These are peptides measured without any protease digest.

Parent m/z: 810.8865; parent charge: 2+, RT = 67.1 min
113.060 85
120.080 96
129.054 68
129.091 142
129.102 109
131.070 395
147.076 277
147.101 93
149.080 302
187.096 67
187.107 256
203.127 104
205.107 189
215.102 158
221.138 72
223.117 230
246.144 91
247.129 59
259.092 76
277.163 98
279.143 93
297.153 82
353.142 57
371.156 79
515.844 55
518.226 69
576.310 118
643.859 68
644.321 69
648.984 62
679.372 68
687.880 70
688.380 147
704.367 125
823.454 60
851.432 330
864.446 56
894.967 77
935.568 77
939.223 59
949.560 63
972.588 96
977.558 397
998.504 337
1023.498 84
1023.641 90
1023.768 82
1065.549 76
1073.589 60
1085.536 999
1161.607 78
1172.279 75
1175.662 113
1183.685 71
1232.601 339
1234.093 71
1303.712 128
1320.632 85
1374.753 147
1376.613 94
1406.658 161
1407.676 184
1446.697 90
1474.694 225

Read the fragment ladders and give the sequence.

The 2+ precursor at m/z 810.8865 corresponds to a neutral mass of 1619.758 Da.

y series, read from the C-terminus, beginning at water plus a proton (19.018):
y1 147.076: +128.058 = Q
y2 246.144: +99.068 = V
y? 576.310: +330.166 = unidentified residues
y? 704.367: +128.057 = Q
y? 851.432: +147.065 = F
y? 998.504: +147.072 = F
y? 1085.536: +87.032 = S
y? 1232.601: +147.065 = F
y? 1406.658: +174.057 = a gap, perhaps A + C, or S + S
Difference between MH+ and the last y ion: 214.11 = a gap, perhaps D + V

Series: b; read from: N-terminus; start: a proton (1.007):
b2 215.102: +214.095 = a gap, perhaps D + V
b? 1474.694: +1259.592 = unidentified residues
MH+ - H2O - last b ion: 128.06 = Q

So far the sequence reads [214.095][174.057]FSFFQ[330.166]VQ, with masses in place of the unread parts.

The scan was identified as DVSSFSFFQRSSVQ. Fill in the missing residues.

DV accounts for the 214.095 gap (calc. 214.095).
SS accounts for the 174.057 gap (calc. 174.064).
RSS accounts for the 330.166 gap (calc. 330.165).
Peptide mass: 1619.758 Da (calculated).

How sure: 99%
Matched peaks: 120.080 -> imm F; 147.076 -> y1; 187.107 -> a2; 215.102 -> b2; 246.144 -> y2; 371.156 -> b4-H2O; 518.226 -> b5-H2O; 576.310 -> y5; 704.367 -> y6; 851.432 -> y7; 998.504 -> y8; 1085.536 -> y9; 1232.601 -> y10; 1406.658 -> y12; 1446.697 -> a13; 1474.694 -> b13